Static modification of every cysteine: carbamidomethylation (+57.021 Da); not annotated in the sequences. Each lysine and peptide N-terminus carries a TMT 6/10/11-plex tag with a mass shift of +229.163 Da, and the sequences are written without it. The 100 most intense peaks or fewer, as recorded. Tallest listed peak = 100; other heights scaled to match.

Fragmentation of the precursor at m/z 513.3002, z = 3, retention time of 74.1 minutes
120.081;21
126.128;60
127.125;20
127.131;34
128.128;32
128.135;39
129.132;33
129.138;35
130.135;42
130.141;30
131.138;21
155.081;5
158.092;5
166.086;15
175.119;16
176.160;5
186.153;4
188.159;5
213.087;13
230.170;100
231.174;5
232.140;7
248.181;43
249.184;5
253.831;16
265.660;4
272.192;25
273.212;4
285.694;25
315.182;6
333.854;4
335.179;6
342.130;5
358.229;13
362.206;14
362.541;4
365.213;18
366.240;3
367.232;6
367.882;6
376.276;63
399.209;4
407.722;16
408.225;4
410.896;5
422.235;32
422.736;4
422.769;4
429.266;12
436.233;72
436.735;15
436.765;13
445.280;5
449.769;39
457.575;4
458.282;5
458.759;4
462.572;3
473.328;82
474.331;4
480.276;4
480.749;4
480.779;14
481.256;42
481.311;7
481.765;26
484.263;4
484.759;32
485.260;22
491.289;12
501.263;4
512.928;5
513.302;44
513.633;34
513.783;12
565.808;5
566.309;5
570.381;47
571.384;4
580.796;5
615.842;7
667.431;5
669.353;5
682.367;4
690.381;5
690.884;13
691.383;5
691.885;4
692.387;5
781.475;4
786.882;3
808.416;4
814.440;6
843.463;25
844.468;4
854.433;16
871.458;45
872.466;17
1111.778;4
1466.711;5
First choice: RNEGAGGPPPK - almost certain
Mods: only the fixed ones
Elemental formula: C61[13C]8H114N18[15N]2O19
Theoretical neutral mass: 1536.8778 Da
Mass error: +0.6 ppm
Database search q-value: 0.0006
From protein: MICAL-like protein 2 (MICALL2, Q8IY33)
Residues: 164-174
Species: Homo sapiens
Peaks accounted for: 126.128 = reporter ion | 127.125 = reporter ion | 127.131 = reporter ion | 128.128 = reporter ion | 128.135 = reporter ion | 129.132 = reporter ion | 129.138 = reporter ion | 130.135 = reporter ion | 130.141 = reporter ion | 131.138 = reporter ion | 230.170 = cleaved tag | 231.174 = cleaved tag isotope | 285.694 = y3^2 | 315.182 = b3^2 | 335.179 = b4-17^2 | 376.276 = y1 | 399.209 = b6-17^2 | 407.722 = b6^2 | 408.225 = b6^2 isotope | 436.233 = b7^2 | 436.735 = b7^2 isotope | 473.328 = y2 | 474.331 = y2 isotope | 484.759 = b8^2 | 485.260 = b8^2 isotope | 513.302 = precursor^3 | 513.633 = precursor^3 isotope | 570.381 = y3 | 571.384 = y3 isotope | 667.431 = y4 | 669.353 = b4-17 | 781.475 = y6 | 814.440 = b6 | 843.463 = a7 | 844.468 = a7 isotope | 854.433 = b7-17 | 871.458 = b7 | 872.466 = b7 isotope

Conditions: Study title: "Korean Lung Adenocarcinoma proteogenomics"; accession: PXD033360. The sample was prepared from Homo sapiens. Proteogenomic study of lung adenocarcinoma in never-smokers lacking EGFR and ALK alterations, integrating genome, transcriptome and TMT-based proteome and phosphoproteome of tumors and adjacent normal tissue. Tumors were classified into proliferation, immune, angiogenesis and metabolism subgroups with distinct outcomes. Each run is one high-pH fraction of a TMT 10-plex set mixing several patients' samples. Proteins were proteolysed with trypsin. Spectra were recorded on Q Exactive using HCD fragmentation.